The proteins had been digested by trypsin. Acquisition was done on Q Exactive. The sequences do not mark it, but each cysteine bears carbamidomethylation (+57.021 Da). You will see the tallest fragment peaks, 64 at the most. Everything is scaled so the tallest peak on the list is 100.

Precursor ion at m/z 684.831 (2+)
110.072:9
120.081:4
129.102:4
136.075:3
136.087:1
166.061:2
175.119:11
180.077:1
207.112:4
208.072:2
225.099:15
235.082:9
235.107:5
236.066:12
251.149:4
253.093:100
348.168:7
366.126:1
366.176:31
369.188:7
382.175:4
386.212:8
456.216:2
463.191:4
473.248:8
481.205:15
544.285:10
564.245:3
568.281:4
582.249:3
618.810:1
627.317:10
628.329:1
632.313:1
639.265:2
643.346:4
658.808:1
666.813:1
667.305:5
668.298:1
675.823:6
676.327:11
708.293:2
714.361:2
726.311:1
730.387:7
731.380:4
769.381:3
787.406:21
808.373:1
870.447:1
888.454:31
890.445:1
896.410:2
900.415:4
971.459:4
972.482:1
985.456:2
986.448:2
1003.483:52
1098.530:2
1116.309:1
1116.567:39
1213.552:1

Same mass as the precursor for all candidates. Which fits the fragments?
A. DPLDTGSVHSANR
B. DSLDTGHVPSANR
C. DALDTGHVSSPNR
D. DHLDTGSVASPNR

D.

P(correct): 99%
Annotation:
H immonium	110.07
y1	175.12
a2	225.10
b2-H2O	235.08
internal-HL	251.15
b2	253.09
b3-H2O	348.17
b3	366.18
y3-NH3	369.19
y3	386.21
y4-NH3	456.22
b4-H2O	463.19
y4	473.25
b4	481.21
y5	544.29
b5-H2O	564.25
b5	582.25
y12-NH3++	618.81
y12++	627.32
y6	643.35
parent-H2O++	675.82
b7-H2O	708.29
b7	726.31
y7	730.39
y8	787.41
y9-H2O	870.45
y9	888.45
b9	896.41
y10-NH3	986.45
y10	1003.48
y11	1116.57